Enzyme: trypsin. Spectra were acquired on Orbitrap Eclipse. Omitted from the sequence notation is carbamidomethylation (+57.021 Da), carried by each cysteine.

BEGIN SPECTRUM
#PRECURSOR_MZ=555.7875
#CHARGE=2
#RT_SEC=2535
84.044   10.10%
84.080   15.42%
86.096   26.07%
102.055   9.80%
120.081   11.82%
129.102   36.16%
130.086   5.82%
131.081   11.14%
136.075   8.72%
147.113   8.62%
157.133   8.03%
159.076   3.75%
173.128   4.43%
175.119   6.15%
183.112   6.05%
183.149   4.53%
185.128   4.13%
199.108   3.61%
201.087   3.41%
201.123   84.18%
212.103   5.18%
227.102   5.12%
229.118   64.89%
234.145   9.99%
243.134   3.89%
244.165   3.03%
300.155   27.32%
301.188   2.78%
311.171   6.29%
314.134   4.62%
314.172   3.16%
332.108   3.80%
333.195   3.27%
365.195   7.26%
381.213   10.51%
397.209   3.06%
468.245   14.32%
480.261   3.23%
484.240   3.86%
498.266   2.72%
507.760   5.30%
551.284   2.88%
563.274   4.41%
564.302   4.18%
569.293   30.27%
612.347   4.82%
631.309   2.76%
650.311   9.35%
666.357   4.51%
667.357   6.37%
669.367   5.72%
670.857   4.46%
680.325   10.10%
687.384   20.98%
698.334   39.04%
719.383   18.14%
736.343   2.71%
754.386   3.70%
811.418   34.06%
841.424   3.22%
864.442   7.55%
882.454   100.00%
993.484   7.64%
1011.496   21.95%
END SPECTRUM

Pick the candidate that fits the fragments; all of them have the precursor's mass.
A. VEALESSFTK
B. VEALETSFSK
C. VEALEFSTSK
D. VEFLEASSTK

B
b and y ions matched to peaks: 8 for A, 11 for B, 9 for C and 4 for D.

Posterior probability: 0.99
Fragment ions: immonium E-H2O at 84.044, immonium K-NH3 at 84.080, immonium L/I at 86.096, immonium E at 102.055, immonium F at 120.081, y1-H2O at 129.102, y1-NH3 at 130.086, y1 at 147.113, int. AL-CO at 157.133, int. AL at 185.128, int. EA at 201.087, a2 at 201.123, b2 at 229.118, y2 at 234.145, int. LE at 243.134, b3 at 300.155, int. EAL at 314.172, y3 at 381.213, y7-H2O++ at 397.209, y4 at 468.245, y5-H2O at 551.284, y5 at 569.293, y6-H2O at 680.325, y6 at 698.334, y7 at 811.418, y8-H2O at 864.442, y8 at 882.454, y9-H2O at 993.484, y9 at 1011.496